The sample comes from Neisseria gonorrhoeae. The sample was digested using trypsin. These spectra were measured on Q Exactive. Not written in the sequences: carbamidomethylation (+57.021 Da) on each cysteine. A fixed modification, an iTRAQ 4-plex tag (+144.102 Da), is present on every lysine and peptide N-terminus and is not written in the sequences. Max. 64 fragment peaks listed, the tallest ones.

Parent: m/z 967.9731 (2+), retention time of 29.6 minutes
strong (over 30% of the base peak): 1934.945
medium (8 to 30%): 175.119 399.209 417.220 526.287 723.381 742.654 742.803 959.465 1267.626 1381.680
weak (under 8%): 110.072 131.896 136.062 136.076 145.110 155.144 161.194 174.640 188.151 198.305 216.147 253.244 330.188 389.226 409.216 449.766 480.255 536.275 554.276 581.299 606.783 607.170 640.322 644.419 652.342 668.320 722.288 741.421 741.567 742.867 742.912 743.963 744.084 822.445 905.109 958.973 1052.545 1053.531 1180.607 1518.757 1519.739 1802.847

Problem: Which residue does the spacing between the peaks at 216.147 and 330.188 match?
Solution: The observed gap, 114.041, agrees with the residue mass of asparagine (N), 114.043.

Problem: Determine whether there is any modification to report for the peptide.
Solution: No, nothing to report.

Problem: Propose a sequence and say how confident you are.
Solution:
- ANSHNSQTEVAATAAYR (very high)

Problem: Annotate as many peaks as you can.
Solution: 175.119 (y1 +R), 409.216 (y3 +AY), 480.255 (y4 +A), 581.299 (y5 +T), 652.342 (y6 +A), 723.381 (y7 +A), 822.445 (y8 +V), 1052.545 (y10 +TE), 1180.607 (y11 +Q), 1267.626 (y12 +S), 1381.680 (y13 +N), 1518.757 (y14 +H), 216.147 (b1 +A), 330.188 (b2 +N), 417.220 (b3 +S), 554.276 (b4 +H), 668.320 (b5 +N), 606.783 (b10^2), 399.209 (b3-H2O), 536.275 (b4-H2O), 188.151 (a1), 389.226 (a3), 526.287 (a4), 640.322 (a5), 958.973 (parent-H2O^2), 959.465 (parent-NH3^2), 1934.945 (parent), 110.072 (H immonium), 136.076 (Y immonium), 145.110 (cleaved tag)

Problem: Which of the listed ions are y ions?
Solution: y1, y3, y4, y5, y6, y7, y8, y10, y11, y12, y13 and y14.

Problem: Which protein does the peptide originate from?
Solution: Major outer membrane protein P.IB (porB, P18195), residues 259 to 275 (shared; other genes: 34).